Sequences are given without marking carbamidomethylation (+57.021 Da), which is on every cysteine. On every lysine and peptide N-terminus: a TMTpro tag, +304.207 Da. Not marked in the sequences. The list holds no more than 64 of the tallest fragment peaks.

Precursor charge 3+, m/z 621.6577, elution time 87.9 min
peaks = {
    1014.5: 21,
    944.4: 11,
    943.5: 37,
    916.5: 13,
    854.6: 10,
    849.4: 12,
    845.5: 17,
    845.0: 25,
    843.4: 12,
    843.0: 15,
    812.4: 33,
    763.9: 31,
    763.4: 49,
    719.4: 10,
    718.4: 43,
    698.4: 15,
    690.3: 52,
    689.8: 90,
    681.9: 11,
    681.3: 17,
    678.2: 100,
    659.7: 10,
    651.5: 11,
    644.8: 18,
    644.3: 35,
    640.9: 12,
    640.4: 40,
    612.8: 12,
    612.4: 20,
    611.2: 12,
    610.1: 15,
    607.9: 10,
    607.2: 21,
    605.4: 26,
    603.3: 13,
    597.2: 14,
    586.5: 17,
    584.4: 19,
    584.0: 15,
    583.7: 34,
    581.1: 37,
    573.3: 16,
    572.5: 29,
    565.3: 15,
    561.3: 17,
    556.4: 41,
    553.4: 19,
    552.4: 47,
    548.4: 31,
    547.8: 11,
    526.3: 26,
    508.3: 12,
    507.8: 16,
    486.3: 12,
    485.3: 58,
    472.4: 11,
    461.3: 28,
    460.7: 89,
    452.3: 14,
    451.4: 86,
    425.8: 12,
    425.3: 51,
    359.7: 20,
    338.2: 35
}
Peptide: SAAAIMAMNNVFYR
Estimated probability: 99%
Modified residues: only the fixed ones
Molecular formula: C76[13C]7H132N20[15N]2O22S2
Monoisotopic mass: 1861.9504 Da
Bond coverage: 10 of 13
Source protein: Alkyl hydroperoxide reductase AhpD (ahpD, A0ABY3WI80)
Taxon: Streptomyces formicae
Neutral mass: 1861.951 Da
Residues the ladder does not order: S1-A4
Annotation: 338.2 [y2], 460.7 [b7²⁺], 472.4 [y7²⁺], 485.3 [y3], 486.3 [y3 isotope], 507.8 [y8²⁺], 526.3 [b8²⁺], 583.7 [b9²⁺], 584.4 [y4], 605.4 [b4], 640.4 [b10²⁺], 689.8 [b11²⁺], 698.4 [y5], 718.4 [b5], 719.4 [b5 isotope], 763.4 [b12²⁺], 812.4 [y6], 845.0 [b13²⁺], 849.4 [b6], 943.5 [y7], 944.4 [y7 isotope], 1014.5 [y8]

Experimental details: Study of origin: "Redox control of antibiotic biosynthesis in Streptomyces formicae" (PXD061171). The analysed material came from Streptomyces formicae. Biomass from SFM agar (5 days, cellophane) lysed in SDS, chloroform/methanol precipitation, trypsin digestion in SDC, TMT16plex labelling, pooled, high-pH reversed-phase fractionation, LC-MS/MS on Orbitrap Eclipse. The sample: material: whole-cell biomass; medium: SFM agar; time: 5 days growth. Digestion was done with trypsin. Fragment spectra were generated by CID and measured on Orbitrap Eclipse. Low-resolution MS/MS; allow 0.5 m/z on fragment masses.